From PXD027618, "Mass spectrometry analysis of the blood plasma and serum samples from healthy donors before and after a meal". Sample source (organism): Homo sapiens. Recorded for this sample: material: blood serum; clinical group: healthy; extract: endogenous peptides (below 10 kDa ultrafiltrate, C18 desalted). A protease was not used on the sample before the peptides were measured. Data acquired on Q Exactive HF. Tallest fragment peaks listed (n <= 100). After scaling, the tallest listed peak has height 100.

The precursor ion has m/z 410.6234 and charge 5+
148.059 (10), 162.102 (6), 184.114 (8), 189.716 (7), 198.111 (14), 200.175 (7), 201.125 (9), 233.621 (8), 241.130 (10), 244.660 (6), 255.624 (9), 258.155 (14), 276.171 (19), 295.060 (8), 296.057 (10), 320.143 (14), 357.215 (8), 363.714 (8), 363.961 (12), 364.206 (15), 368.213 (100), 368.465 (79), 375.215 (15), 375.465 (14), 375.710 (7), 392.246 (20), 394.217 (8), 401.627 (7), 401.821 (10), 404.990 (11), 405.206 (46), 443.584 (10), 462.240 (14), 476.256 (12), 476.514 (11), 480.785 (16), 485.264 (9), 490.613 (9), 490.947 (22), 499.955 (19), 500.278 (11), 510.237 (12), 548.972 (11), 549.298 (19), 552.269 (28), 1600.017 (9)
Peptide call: TRHDEIRKKYGLFKEE
Confidence in the match: 90%
Also possible: none in contention
Elemental formula: C91H145N27O27
Fragment ions: {"y1": 148.059, "y3": 405.206, "y4": 552.269, "b2": 258.155, "b3++": 198.111, "b4": 510.237, "b4++": 255.624, "b5++": 320.143, "b12+++": 499.955, "b13+++": 548.972, "b2-NH3": 241.130}